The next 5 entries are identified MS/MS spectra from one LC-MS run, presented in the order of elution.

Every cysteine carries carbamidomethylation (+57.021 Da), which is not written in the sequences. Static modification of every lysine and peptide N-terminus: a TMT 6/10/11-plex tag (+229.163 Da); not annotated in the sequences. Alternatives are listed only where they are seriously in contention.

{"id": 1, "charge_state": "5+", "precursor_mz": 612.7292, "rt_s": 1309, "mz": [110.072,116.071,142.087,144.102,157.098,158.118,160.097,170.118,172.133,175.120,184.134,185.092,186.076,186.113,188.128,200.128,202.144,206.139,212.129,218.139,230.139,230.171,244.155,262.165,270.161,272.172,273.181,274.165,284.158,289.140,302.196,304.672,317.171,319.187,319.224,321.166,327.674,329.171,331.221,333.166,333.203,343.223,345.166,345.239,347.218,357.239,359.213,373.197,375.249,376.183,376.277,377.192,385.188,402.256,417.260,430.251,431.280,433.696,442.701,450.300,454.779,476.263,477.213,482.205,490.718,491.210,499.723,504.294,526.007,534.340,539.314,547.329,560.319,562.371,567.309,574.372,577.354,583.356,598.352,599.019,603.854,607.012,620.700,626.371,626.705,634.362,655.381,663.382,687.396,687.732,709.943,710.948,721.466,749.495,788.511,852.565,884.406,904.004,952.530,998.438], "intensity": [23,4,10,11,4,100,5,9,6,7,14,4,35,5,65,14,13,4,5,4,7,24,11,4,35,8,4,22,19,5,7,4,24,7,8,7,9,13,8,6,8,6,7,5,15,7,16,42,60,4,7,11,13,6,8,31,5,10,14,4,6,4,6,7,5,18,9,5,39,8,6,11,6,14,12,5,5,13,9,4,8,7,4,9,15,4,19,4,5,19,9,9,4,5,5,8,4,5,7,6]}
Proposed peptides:
  EAHSDDNPSEGDGAVKKEEK picked at isotope +1 (prob. 0.99)
Chemical formula: C118[13C]16H216N30[15N]4O46; Theoretical neutral mass: 3057.6026 Da
Fragment annotation:
ion	m/z
y8+++	526.01
b2+	430.25
tag ion	230.17
Imm-H	110.07
y13+++	687.73
b3++	284.16
y12+++	655.38
b7-NH3++	491.21
b1+	359.21
y11+++ isotope	626.71
b6++	442.70
b5++	385.19
y10+++	583.36
b3+	567.31
y2-H2O++	244.16
b6-H2O++	433.70
b7++	499.72
b4++	327.67
y11+++	626.37
a1+	331.22
y1+	376.28
a2+	402.26
b7+	998.44
a3+	539.31
b7-H2O++	490.72
y8++	788.51
y5+++	450.30
b5-H2O++	376.18
y3+	634.36

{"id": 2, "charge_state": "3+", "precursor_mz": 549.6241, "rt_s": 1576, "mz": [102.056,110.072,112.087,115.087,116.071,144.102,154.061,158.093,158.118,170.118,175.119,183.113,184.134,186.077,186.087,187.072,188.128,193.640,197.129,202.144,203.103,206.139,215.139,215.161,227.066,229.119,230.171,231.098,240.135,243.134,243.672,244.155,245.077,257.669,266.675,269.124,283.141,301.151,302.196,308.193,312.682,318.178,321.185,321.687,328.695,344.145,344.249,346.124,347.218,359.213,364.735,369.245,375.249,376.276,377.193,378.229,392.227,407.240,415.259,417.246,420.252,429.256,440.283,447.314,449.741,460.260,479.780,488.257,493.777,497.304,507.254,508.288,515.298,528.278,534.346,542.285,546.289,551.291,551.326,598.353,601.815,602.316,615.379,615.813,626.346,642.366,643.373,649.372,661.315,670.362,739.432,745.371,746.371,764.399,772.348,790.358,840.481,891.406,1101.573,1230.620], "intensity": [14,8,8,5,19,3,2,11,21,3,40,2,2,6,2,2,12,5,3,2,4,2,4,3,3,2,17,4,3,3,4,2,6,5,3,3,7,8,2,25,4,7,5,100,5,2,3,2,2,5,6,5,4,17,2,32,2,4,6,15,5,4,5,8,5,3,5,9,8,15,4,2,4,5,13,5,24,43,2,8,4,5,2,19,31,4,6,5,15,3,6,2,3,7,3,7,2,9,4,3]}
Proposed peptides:
  RAGELTEDEVE(+14.02)R (prob. 0.90)
Chemical formula: C65[13C]4H116N19[15N]O26; Theoretical neutral mass: 1645.8474 Da
Fragment annotation:
ion	m/z
b8++	551.29
y1+	175.12
b4-NH3+	626.35
y4+	546.29
b9++	615.81
tag ion	230.17
y5+	661.32
y3+	417.25
b3-NH3+	497.30
Imm-E	102.06
y1-NH3+	158.09
y7+	891.41
y2-NH3+	301.15
Imm-R-NH3	112.09
b7++	493.78
y2+	318.18
y6+	790.36
b5-NH3+	739.43
b4+	643.37
b1++	193.64
b2-NH3+	440.28
y4-H2O+	528.28
b8-H2O++	542.29
b6-H2O++	420.25
b3++	257.67
b6++	429.26
b8+	1101.57
b9+	1230.62
y6-H2O+	772.35
b6-NH3+	840.48
internal-TED	346.12
internal-DEV	344.15
a4+	615.38

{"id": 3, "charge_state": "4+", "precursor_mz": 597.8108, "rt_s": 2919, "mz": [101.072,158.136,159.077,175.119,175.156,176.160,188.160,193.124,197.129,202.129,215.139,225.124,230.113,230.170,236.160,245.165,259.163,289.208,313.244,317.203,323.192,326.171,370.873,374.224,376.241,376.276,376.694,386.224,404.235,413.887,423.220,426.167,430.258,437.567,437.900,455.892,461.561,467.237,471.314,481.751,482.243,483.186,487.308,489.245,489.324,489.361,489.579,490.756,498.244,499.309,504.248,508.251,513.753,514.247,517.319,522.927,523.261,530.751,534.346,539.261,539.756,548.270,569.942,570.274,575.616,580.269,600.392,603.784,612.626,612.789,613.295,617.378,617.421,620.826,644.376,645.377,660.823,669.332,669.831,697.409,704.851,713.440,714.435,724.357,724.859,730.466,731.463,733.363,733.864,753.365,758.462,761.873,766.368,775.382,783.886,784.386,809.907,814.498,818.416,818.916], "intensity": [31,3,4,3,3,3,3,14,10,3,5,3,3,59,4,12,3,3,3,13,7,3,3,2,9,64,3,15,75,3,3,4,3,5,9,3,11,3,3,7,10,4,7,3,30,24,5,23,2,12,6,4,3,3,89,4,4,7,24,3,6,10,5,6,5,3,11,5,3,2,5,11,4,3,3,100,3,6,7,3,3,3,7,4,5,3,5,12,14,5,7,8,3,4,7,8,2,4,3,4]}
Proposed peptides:
  SSIQITGALEDQM(+15.99)NQLK plus a calcium ion in place of two protons (+37.947 Da), site not determined (prob. 0.90)
Fragment annotation:
ion	m/z
b4+	645.38
b3+	517.32
b2+	404.24
y1+	376.28
tag ion	230.17
Imm-Q	101.07
a3+	489.32
y2+	489.36
b2-H2O+	386.22
b1+	317.20
b3-H2O+	499.31
y3-NH3+	600.39
internal-IT-H2O	197.13
y7-CH4SO++	548.27
a2+	376.24
y4-NH3+	714.44
b5+	758.46
internal-IT	215.14
y4+	731.46
y3+	617.42
y5-CH4SO+	814.50
internal-TG	159.08
internal-TGA	230.11
y7++	580.27
a5+	730.47
a1+	289.21

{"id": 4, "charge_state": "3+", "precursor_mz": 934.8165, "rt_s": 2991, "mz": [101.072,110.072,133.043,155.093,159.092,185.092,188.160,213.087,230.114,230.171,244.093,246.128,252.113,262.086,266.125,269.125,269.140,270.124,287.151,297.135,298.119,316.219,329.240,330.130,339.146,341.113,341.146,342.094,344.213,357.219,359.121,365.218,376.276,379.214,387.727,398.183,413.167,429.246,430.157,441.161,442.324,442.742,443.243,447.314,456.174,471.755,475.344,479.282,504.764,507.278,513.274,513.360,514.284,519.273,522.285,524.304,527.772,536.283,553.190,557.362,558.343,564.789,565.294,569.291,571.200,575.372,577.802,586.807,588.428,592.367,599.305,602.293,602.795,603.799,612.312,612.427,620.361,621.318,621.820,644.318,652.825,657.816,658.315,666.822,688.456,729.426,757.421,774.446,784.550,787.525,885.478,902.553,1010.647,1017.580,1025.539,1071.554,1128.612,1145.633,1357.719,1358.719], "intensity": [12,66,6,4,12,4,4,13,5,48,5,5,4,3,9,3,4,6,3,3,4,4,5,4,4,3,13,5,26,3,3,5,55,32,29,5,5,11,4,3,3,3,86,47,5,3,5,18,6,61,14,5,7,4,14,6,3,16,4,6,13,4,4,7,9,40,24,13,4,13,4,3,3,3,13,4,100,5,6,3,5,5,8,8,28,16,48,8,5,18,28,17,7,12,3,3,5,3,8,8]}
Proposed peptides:
  NYLHQWTCLPDQN(+0.98)DVIQAK (prob. 0.99)
Chemical formula: C119[13C]8H194N30[15N]2O37S; Theoretical neutral mass: 2801.4212 Da
Fragment annotation:
ion	m/z
b3+	620.36
b5++	443.24
Imm-H	110.07
b2+	507.28
y1+	376.28
tag ion	230.17
b4+	757.42
y2+	447.31
y3+	575.37
b4++	379.21
y4+	688.46
b5+	885.48
b1+	344.21
b7-H2O++	577.80
a2+	479.28
y5+	787.53
y6+	902.55
b6++	536.28
a4+	729.43
internal-PD	213.09
b7++	586.81
internal-PDQ	341.15
y3-NH3+	558.34
a3+	592.37
y7+	1017.58
Imm-W	159.09
Imm-Q	101.07
internal-HQ	266.13
internal-PDQN(+0.98)D	571.20
y10+ isotope	1358.72
b8++	666.82
y10+	1357.72
b8-NH3++	658.32
y3-H2O+	557.36
Imm-C(cam)	133.04
internal-PDQN(+0.98)	456.17
internal-DQ	244.09
b8-H2O++	657.82
y8-NH3+	1128.61
a1+	316.22
internal-PD-CO	185.09
internal-N(+0.98)DV	330.13
y8+	1145.63
internal-TC	262.09
internal-DQN(+0.98)	359.12
b6-NH3++	527.77
b6+	1071.55

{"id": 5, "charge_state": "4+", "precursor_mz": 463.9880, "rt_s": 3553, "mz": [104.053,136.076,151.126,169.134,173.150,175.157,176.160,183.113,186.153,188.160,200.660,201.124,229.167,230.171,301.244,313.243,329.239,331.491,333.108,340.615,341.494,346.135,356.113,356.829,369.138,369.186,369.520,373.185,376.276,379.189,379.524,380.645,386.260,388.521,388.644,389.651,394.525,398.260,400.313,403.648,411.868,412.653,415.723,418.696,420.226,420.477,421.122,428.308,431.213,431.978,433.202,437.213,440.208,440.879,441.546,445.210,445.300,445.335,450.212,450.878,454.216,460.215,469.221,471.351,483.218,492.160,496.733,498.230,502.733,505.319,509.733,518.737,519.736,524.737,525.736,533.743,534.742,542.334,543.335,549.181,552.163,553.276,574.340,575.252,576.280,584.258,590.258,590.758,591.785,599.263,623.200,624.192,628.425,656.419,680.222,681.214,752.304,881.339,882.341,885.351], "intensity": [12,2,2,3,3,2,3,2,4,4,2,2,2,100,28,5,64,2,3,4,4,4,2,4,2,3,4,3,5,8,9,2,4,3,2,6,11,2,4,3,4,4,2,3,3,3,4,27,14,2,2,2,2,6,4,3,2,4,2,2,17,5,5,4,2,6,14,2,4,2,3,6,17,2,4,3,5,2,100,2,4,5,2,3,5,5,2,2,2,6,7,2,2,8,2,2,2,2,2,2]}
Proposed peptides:
  VVDLMAYMASKE, carrying a calcium ion in place of two protons (+37.947 Da) at an undetermined site (prob. 0.90)
Fragment annotation:
ion	m/z
b3+	543.34
tag ion	230.17
b1+	329.24
a1+	301.24
b2+	428.31
Imm-M	104.05
b4+	656.42
y8++	599.26
a2+	400.31
y7++	533.74
y8-H2O++ isotope	590.76
y8-H2O++	590.26
y7-H2O++	524.74
Imm-Y	136.08
a4+	628.43

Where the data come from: Organism: Mus musculus. The sample: strain: C57BL/6 background; material: tibialis anterior muscle; health: mixed: healthy and Duchenne muscular dystrophy models; time: 16 weeks of age; multiplexed genotypes: wild type, mdx, mdx52 (3 mice each); fraction: IEF fraction 43. The proteins were cleaved with trypsin. Acquired on Q Exactive with HCD.